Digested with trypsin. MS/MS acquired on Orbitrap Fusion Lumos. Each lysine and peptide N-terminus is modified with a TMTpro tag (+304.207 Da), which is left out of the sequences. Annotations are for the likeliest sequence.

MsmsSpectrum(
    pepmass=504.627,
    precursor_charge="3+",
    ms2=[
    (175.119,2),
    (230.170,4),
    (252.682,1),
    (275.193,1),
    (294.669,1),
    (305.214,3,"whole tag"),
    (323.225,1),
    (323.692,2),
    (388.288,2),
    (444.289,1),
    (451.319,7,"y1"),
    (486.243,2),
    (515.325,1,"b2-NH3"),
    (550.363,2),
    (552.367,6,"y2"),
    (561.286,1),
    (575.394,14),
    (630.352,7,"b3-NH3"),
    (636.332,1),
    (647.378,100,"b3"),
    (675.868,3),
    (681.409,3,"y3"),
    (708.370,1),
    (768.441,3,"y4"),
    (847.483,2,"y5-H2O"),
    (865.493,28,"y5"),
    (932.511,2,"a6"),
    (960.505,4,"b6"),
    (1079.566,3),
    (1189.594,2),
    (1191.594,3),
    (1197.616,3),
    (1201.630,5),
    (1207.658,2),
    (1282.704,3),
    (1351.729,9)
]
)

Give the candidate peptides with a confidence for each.
RADPSETK [almost certain]

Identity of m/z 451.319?
Peak at m/z 451.319, assigned y1: the last residue (K), charge 1+.